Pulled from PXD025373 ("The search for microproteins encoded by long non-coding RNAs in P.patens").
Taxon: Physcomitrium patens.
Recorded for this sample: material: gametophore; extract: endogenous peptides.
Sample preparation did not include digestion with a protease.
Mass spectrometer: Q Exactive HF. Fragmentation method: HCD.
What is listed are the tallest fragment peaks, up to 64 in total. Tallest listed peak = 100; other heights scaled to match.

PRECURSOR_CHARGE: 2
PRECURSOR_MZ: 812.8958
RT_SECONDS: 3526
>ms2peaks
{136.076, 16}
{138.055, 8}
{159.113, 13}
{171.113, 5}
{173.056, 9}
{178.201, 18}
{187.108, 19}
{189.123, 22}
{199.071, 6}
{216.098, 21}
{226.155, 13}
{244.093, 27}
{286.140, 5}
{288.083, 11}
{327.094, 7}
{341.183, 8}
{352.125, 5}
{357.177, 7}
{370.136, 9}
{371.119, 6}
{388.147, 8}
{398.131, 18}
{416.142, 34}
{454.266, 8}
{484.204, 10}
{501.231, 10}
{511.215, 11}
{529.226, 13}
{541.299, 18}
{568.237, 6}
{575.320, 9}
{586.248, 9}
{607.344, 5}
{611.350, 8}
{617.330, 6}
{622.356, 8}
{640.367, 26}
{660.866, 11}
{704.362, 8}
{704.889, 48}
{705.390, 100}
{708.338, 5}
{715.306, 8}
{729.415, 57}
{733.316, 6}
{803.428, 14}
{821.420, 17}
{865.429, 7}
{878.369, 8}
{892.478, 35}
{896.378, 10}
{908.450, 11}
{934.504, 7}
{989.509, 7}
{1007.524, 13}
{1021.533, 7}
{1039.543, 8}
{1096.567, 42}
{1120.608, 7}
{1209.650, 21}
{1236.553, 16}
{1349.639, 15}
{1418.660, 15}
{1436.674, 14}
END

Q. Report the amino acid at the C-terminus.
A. Alanine, symbol A.

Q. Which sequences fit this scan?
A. GDDGALGFYPKDISVA
Conf.: confident, 99%

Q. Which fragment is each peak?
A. 136.076 (imm. Y), 159.113 (internal-SV-CO), 171.113 (y2-H2O), 173.056 (b2), 187.108 (internal-SV), 189.123 (y2), 226.155 (internal-PK), 244.093 (internal-DGA), 288.083 (b3), 327.094 (b4-H2O), 341.183 (internal-PKD), 357.177 (internal-DGAL), 388.147 (a5), 398.131 (b5-H2O), 416.142 (b5), 454.266 (internal-PKDI), 501.231 (a6), 511.215 (b6-H2O), 529.226 (b6), 541.299 (internal-PKDIS), 568.237 (b7-H2O), 586.248 (b7), 640.367 (internal-PKDISV), 715.306 (b8-H2O), 729.415 (y7), 733.316 (b8), 878.369 (b9-H2O), 892.478 (y8), 896.378 (b9), 1021.533 (y9-H2O), 1039.543 (y9), 1096.567 (y10), 1209.650 (y11), 1236.553 (b12), 1349.639 (b13), 1418.660 (b14-H2O), 1436.674 (b14)

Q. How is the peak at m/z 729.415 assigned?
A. The signal at m/z 729.415 is annotated y7: the last 7 residues (PKDISVA), charge 1+.

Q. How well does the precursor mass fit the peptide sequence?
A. The calculated m/z is 812.8963, so the error is -0.6 ppm.

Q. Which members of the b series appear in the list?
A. b2, b3, b5, b6, b7, b8, b9, b12, b13 and b14.